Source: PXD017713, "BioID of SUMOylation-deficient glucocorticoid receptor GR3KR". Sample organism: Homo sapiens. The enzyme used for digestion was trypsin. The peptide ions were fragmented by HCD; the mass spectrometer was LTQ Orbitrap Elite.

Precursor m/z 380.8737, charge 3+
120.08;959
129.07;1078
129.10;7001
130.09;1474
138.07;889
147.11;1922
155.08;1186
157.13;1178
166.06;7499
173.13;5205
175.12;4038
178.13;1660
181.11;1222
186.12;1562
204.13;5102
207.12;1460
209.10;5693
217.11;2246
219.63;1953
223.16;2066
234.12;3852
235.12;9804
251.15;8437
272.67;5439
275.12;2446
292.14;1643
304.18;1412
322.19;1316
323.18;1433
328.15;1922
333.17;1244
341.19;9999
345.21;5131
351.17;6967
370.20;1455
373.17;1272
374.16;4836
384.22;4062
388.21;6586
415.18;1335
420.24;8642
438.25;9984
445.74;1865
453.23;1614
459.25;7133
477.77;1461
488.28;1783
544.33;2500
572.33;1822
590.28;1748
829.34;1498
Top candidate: LHHALMPHGK [0.99]
Formula: C51H81N17O11S | Monoisotopic mass: 1139.6022 Da | Mass error: -2.6 ppm | Share of listed intensity explained: 49% | Bonds covered: 8 of 9 | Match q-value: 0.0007 | Source protein: NADH dehydrogenase [ubiquinone] 1 alpha subcomplex subunit 9, mitochondrial (NDUFA9, Q16795) | Residues: 36-45 | Protein's organism: Homo sapiens | Measured neutral mass: 1139.599 Da | Termini: one end was not made by the enzyme | Residues the ladder does not order: L1-H2
Peak labels: y1-H2O (129.10), y1-NH3 (130.09), y1 (147.11), y2-H2O (186.12), y2 (204.13), y4++ (219.63), a2 (223.16), b2 (251.15), int. PHG (292.14), int. HAL (322.19), y3-H2O (323.18), y3 (341.19), b3-H2O (370.20), b3 (388.21), y4-H2O (420.24), y4 (438.25), y8++ (445.74), int. HALM (453.23), b4 (459.25), a5 (544.33), b5 (572.33)